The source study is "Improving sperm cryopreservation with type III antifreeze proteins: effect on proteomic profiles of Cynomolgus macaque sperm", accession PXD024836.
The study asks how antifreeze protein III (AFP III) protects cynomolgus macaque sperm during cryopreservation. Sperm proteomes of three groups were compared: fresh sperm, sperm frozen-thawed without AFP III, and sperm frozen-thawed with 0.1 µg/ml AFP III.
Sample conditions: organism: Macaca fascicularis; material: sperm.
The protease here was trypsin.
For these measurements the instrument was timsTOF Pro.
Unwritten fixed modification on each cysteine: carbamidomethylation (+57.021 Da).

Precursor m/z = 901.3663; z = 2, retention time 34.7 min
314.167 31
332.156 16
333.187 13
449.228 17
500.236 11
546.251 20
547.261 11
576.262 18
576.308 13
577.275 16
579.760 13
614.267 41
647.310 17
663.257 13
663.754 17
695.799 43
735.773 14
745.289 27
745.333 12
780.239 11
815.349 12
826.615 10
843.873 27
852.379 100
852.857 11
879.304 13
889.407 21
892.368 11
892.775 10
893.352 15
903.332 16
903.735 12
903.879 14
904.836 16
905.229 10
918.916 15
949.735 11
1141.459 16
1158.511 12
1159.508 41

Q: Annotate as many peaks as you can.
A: y2 = 333.19, y5 = 647.31, y7 = 889.41, y10 = 1158.51, y10 2+ = 579.76, y11 2+ = 663.26, b3 = 314.17, y11-H3PO4 2+ = 614.27, y12-H3PO4 2+ = 695.80, y12-H2O 2+ = 735.77, y13-H3PO4 2+ = 745.33, b5-H3PO4 = 546.25, b8-H3PO4 = 815.35, prec-H3PO4 2+ = 852.38, prec-H2O 2+ = 892.37, y11 2+ isotope = 663.75

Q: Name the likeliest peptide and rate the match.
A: VDVYS(+79.97)PGDNQAQDWK
Probability: 0.99

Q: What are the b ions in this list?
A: b3.

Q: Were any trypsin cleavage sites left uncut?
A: Zero.

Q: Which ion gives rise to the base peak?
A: The peak at m/z 852.379 comes from prec-H3PO4 2+, that is, the whole peptide after loss of phosphoric acid.

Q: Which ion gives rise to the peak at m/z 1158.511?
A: The peak at m/z 1158.511 is the ion y10, which here means the last 10 residues (PGDNQAQDWK), charge 1+.